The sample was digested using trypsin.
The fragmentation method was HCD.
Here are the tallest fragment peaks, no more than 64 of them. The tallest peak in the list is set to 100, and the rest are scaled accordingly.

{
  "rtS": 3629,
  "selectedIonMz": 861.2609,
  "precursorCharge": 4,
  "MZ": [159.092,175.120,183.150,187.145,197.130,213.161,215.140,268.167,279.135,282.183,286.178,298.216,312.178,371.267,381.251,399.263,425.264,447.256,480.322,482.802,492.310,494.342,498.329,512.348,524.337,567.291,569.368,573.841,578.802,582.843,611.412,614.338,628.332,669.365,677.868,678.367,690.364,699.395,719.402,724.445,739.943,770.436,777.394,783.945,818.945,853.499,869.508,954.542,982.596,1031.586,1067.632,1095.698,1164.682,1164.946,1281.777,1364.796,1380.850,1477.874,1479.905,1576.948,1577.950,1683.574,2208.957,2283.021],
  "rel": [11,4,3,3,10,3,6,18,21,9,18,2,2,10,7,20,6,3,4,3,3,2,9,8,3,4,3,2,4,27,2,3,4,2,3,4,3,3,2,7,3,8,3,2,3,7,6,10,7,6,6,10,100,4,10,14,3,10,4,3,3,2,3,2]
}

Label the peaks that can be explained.
- 175.12: y1
- 312.18: y2
- 425.26: y3
- 524.34: y4
- 724.45: y6
- 853.50: y7
- 954.54: y8
- 1067.63: y9
- 1164.68: y10
- 582.84: y10^2
- 1364.80: y12
- 1477.87: y13
- 1576.95: y14
- 1031.59: y20^2
- 215.14: b2
- 286.18: b3
- 399.26: b4
- 512.35: b5
- 611.41: b6
- 1095.70: b11
- 1281.78: b12
- 1380.85: b13
- 573.84: y10-H2O^2
- 197.13: b2-H2O
- 268.17: b3-H2O
- 381.25: b4-H2O
- 494.34: b5-H2O
- 482.80: b10-H2O^2
- 187.15: a2
- 371.27: a4
- 213.16: internal LV
- 298.22: internal ALL
- 159.09: imm(W)
- 1577.95: y14 isotope

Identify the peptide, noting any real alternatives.
ITALLVAGSRLWVGTGNGVVISIPLTETVVLHR
Confidence in the match: confident, 99%

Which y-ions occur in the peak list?
y1, y2, y3, y4, y6, y7, y8, y9, y10, y12, y13, y14 and y20.

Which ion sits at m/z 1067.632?
The signal at m/z 1067.632 is annotated y9: the last 9 residues (LTETVVLHR), charge 1+.